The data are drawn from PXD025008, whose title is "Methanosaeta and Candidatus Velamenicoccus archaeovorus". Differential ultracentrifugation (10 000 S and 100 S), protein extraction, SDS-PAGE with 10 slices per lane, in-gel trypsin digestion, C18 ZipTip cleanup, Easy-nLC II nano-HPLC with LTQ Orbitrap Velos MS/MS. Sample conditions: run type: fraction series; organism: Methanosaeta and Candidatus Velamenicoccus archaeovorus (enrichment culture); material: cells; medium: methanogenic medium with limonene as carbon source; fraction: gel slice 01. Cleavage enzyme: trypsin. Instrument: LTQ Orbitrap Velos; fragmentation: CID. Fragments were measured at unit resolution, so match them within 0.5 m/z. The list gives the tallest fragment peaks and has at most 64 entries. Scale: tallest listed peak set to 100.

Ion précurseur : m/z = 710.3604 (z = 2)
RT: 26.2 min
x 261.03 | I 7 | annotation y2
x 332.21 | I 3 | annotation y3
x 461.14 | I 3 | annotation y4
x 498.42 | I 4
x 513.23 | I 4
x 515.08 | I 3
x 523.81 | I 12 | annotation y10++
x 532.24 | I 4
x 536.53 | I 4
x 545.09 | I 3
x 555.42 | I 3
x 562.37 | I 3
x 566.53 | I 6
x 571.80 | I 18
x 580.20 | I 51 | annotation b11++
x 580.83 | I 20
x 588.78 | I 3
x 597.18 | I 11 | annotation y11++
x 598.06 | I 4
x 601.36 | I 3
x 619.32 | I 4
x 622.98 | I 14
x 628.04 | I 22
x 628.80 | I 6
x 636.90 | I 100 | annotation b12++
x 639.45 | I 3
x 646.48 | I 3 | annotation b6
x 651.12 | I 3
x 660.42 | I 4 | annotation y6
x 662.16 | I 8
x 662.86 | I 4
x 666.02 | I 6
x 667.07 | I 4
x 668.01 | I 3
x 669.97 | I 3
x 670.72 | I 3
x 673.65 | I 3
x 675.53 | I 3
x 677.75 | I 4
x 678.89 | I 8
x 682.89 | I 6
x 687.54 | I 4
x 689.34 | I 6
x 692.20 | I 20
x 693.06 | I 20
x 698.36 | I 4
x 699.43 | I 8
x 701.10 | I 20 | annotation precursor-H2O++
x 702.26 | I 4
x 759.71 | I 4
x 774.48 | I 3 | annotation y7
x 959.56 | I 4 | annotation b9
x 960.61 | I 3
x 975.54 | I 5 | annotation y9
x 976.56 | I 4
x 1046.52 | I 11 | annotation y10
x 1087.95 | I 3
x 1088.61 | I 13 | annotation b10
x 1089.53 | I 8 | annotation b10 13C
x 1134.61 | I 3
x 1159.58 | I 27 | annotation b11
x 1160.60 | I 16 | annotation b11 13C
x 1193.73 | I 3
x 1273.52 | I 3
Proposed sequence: LIM(+15.99)ASNNKAEALE
Posterior probability: 0.99
Calculated mass: 1418.7075 Da
Mass error: -0.9 ppm
Cleavages seen: 9 of 12
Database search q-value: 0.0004
Measured neutral mass: 1418.706 Da
Order not shown by the fragments: S5-N6, K8-A9